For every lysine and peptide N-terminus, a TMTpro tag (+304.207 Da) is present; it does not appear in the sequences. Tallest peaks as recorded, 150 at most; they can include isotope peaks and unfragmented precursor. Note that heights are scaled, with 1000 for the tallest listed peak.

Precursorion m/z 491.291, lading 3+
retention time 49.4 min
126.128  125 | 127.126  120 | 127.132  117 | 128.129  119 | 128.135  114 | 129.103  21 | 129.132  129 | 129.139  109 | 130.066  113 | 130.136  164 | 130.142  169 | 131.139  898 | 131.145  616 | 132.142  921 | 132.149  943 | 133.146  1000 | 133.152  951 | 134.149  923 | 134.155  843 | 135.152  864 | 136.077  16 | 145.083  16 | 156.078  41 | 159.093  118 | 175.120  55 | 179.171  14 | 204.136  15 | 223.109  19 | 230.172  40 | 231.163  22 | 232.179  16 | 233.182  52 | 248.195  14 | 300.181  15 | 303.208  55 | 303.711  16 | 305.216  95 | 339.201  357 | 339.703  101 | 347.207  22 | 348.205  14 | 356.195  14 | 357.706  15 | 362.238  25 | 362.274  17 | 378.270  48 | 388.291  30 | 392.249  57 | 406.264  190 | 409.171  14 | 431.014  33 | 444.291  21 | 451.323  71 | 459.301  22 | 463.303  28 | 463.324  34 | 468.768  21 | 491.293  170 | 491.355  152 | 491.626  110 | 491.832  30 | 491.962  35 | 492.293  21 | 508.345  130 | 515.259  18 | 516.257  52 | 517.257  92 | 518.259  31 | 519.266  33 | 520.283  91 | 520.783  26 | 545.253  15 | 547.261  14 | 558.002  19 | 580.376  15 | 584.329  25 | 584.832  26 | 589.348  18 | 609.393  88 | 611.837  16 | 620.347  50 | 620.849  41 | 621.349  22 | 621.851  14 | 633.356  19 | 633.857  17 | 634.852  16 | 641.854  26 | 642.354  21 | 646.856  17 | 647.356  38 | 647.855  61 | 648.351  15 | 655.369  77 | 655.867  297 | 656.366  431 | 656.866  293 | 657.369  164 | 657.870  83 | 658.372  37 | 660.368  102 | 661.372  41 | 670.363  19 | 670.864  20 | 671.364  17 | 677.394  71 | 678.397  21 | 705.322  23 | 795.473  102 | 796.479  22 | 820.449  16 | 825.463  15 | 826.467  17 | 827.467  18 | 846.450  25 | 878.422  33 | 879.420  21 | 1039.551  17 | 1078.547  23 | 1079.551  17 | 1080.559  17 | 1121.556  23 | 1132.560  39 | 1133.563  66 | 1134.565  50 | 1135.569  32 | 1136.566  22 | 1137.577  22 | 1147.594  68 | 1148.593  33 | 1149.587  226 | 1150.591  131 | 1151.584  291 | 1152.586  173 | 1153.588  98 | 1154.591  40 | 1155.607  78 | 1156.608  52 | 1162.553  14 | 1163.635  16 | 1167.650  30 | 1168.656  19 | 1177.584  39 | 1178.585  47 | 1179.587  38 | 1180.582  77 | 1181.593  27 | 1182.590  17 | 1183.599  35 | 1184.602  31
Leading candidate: RTDWTGK
Est. probability: 99%
PTMs: only the fixed ones | Formula: C53[13C]14H108N14[15N]4O18 | Stretches of unproven order: T2-D3
Fragment assignments:
reporter ion 126.128
reporter ion 127.126
reporter ion 127.132
reporter ion 128.129
reporter ion 128.135
reporter ion 129.132
reporter ion 129.139
reporter ion 130.136
reporter ion 130.142
reporter ion 131.139
reporter ion 131.145
reporter ion 132.142
reporter ion 132.149
reporter ion 133.146
reporter ion 133.152
reporter ion 134.149
reporter ion 134.155
reporter ion 135.152
imm. W 159.093
b1++ 231.163
whole tag 305.216
b3++ 339.201
b3++ iso1 339.703
y1 451.323
p+++ 491.293
p+++ iso1 491.626
p+++ iso2 491.962
p+++ iso3 492.293
y2 508.345
y3 609.393
b3-NH3 660.368
b3-NH3 iso1 661.372
b3 677.394
b3 iso1 678.397
y4 795.473
y4 iso1 796.479
b4-NH3 846.450

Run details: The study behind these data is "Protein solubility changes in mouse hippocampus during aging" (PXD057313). Biological source: Mus musculus. The study examines how protein solubility changes in the mouse hippocampus during aging, profiling soluble and insoluble protein fractions. Samples from different ages and fractions were labelled with 18-plex TMT, pooled, and fractionated by basic pH reverse phase chromatography, so each run holds all conditions. Sample details: run type: fraction series; material: hippocampus; fraction: 6. Enzymatic digestion was performed using trypsin. Fragment spectra were generated by HCD and measured on Orbitrap Exploris 480.